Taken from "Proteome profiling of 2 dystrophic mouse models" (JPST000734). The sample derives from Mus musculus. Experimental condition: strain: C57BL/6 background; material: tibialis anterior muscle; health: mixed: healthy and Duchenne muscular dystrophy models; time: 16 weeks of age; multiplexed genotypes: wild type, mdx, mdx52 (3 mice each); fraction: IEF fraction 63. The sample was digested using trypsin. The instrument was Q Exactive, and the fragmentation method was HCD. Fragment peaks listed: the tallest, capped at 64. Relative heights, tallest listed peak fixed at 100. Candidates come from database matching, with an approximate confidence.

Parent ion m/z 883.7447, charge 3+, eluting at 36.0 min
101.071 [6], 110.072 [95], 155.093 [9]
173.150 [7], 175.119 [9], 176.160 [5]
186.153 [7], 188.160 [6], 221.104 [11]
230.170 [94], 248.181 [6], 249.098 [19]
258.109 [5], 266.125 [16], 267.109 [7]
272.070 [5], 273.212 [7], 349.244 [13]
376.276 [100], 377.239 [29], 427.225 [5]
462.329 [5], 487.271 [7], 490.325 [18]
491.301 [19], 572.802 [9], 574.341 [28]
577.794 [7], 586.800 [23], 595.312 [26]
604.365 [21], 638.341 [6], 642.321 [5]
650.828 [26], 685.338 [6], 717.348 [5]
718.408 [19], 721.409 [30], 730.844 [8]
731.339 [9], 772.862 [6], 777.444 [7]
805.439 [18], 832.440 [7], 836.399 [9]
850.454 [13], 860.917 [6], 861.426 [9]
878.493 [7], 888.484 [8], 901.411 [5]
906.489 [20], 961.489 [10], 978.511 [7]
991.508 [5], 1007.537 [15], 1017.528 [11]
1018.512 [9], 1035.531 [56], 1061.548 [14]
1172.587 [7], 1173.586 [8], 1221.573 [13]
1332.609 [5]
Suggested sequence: [TMT6plex]-FLNNSTEHQC[Carbamidomethyl]M[Oxidation]QEFM[Oxidation]DK[TMT6plex], high
Mods: a TMT 6/10/11-plex tag on the N-terminus, carbamidomethylation on C10, oxidation on M11, oxidation on M15 and a TMT 6/10/11-plex tag on K17 | Formula: C106[13C]8H175N27[15N]2O37S3 | Calculated mass: 2648.2075 Da | Precursor error: +1.8 ppm | Intensity explained: 78% | Backbone bonds with an ion: 13 of 16 | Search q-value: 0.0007 | Source protein: Histamine N-methyltransferase (Hnmt, Q91VF2) | Location: 22-38 | Protein's organism: Mus musculus | Order not shown by the fragments: M11-F14
Matched peaks: 101.071 immonium Q, 110.072 immonium H, 230.170 intact tag, 249.098 EH-18 internal, 258.109 QE internal, 266.125 HQ internal, 267.109 EH internal, 349.244 a(1), 376.276 y(1), 377.239 b(1), 462.329 a(2), 490.325 b(2), 491.301 y(2), 574.341 y(3)-64, 577.794 b(8)-18^2, 586.800 b(8)^2, 604.365 b(3), 638.341 y(3), 642.321 b(9)-17^2, 650.828 b(9)^2, 718.408 b(4), 721.409 y(4)-64, 730.844 b(10)^2, 731.339 b(10)^2+i, 777.444 a(5), 805.439 b(5), 850.454 y(5)-64, 878.493 a(6), 888.484 b(6)-18, 906.489 b(6), 978.511 y(6)-64, 1007.537 a(7), 1017.528 b(7)-18, 1018.512 b(7)-17, 1035.531 b(7), 1172.587 b(8), 1173.586 b(8)+i